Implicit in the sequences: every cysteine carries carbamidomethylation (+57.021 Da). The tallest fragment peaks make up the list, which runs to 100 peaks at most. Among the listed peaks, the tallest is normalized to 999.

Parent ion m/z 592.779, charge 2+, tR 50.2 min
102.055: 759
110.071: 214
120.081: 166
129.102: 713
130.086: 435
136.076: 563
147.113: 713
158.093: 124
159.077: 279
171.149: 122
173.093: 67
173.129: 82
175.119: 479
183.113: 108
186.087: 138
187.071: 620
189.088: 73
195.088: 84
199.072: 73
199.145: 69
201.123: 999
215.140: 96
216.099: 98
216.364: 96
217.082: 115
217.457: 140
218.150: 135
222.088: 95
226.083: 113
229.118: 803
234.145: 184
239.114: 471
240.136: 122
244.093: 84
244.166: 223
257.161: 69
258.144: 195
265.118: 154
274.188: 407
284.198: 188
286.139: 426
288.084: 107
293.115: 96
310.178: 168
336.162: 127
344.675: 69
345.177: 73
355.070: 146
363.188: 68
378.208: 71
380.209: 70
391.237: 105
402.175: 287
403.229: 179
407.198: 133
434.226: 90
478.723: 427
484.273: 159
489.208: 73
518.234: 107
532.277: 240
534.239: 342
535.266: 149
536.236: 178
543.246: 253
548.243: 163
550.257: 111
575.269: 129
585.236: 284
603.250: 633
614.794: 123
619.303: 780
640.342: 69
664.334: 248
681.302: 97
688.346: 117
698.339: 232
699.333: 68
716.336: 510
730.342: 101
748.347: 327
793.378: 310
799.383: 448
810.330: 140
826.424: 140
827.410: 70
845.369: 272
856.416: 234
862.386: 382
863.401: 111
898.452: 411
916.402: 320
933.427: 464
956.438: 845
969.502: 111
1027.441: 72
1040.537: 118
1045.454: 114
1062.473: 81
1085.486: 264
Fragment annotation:
m/z 147.11: y1 +K
m/z 407.20: y3 +ME
m/z 536.24: y4 +E
m/z 664.33: y5 +K
m/z 793.38: y6 +E
m/z 956.44: y7 +Y
m/z 478.72: y7++
m/z 1085.49: y8 +E
m/z 543.25: y8++
m/z 229.12: b2 +VE
m/z 129.10: y1-H2O
m/z 130.09: y1-NH3
m/z 258.14: y2-H2O
m/z 518.23: y4-H2O
m/z 534.24: y8-H2O++
m/z 201.12: a2
m/z 102.06: Imm-E
m/z 136.08: Imm-Y
Matches: {"VEYEKEMEK": 0.99}
PTMs: none
Calculated mass: 1183.5431 Da
Matched intensity: 35%
Bond coverage: 7 of 8
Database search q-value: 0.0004
From protein: ATP synthase peripheral stalk subunit d, mitochondrial (ATP5PD, O75947)
Location: 113-121
Observed mass: 1183.543 Da
Specificity: one end was not made by the enzyme

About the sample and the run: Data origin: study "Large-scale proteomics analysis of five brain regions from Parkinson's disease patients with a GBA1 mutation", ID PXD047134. Sample organism: Homo sapiens. Non-targeted proteomics of post-mortem brain tissue from Parkinson's disease patients with a GBA1 mutation, idiopathic Parkinson's disease patients and matched controls. The study asks how protein levels and pathways differ between these groups across five brain regions. Sample details: material: brain tissue; clinical group: idiopathic Parkinson's disease. The enzyme used for digestion was trypsin. Data were collected with HCD fragmentation on Q Exactive HF.